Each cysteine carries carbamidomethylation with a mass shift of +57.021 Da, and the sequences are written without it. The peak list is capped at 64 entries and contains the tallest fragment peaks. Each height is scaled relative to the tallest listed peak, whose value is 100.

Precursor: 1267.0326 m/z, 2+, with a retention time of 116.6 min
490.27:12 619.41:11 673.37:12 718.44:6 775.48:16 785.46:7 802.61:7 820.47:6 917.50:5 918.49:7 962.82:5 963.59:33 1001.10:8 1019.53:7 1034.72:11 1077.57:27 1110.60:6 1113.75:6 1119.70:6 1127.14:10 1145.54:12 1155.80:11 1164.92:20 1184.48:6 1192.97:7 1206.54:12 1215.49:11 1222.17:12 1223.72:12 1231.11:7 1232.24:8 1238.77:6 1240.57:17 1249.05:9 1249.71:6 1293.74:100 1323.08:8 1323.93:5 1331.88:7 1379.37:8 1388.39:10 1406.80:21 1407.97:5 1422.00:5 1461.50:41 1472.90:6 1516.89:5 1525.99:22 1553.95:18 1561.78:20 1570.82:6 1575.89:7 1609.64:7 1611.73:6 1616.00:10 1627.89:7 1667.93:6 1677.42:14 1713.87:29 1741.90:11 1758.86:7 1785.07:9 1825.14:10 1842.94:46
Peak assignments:
490.27	y4
619.41	y5
673.37	b6-H2O
718.44	y6
775.48	y7
802.61	b7-H2O
820.47	b7
963.59	y9
1077.57	y10
1110.60	b9-NH3
1145.54	y20++
1206.54	y11
1223.72	b10-NH3
1240.57	b10
1293.74	y12
1406.80	y13
1407.97	y13 isotope
1553.95	y14
1570.82	b13
1627.89	b14
1713.87	y15
1741.90	b15-NH3
1758.86	b15
1842.94	y16
Sequences that fit: {"ENYGNIECFISENGMGVEGEER": "99%"}
Modified residues: only the fixed ones
Mass error: -1.1 ppm
Protein match: 6-phospho-beta-glucosidase GmuD (gmuD, O05508)
Taxon: Bacillus subtilis
Measured neutral mass: 2532.051 Da
Order taken from the database: E1-N2, Y3-I6, G19-R22

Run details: The sample was prepared from Bacillus subtilis subsp. subtilis str. 168. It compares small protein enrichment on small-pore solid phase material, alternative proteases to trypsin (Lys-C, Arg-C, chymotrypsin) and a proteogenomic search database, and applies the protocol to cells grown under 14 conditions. The sample: strain: 168 trp+; material: cells; extract: trypsin digest; method: LTQ Orbitrap Elite, CID. Protein digestion was performed with trypsin. Fragmentation | CID. Expect fragment mass errors of up to 0.5 m/z.